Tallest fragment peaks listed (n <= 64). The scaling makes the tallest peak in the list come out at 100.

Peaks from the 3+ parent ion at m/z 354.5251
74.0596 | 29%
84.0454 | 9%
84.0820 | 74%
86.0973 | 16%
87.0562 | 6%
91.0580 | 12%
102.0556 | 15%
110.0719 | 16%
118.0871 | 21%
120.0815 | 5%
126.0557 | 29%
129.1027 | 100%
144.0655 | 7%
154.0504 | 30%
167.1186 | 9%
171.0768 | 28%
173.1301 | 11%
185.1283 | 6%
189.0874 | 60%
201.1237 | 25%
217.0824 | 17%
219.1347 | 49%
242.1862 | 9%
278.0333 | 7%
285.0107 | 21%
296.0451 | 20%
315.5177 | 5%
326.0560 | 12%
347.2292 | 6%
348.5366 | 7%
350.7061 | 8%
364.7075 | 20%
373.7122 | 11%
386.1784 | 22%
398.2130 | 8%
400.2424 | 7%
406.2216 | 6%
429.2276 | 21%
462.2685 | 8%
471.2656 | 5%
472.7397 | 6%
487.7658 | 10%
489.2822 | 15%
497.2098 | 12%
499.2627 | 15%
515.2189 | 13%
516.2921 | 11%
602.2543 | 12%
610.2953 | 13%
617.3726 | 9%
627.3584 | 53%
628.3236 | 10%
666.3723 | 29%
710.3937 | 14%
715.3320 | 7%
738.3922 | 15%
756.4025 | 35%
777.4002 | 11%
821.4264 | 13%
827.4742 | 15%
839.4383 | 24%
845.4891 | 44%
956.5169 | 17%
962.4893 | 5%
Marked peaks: 118.0871 = y1 +V, 219.1347 = y2 +T, 347.2292 = y3 +K, 845.4891 = y7, 487.7658 = y8^2 +E, 217.0824 = b2 +SE, 602.2543 = b5 +NRD, 715.3320 = b6 +L, 472.7397 = b8^2 +KT, 201.1237 = y2-H2O, 827.4742 = y7-H2O, 956.5169 = y8-H2O, 189.0874 = a2, 386.1784 = internal-NRD, 499.2627 = internal-NRDL, 515.2189 = internal-ENRD, 74.0596 = T immonium, 84.0454 = E-H2O immonium, 84.0820 = K-NH3 immonium, 86.0973 = L/I immonium, 87.0562 = N immonium, 102.0556 = E immonium
Matches:
1. SENRDLKTV | 0.99
PTMs: none
Formula: C43H76N14O17
Calculated mass: 1060.5513 Da
Explained intensity: 41%
Bonds covered: 6 of 8
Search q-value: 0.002

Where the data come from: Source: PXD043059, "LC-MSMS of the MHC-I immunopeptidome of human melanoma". Organism: Homo sapiens. Sample details: extract: MHC class I immunoprecipitated peptides. Note that the peptides were measured with no protease digestion. Instrument of acquisition: orbitrap.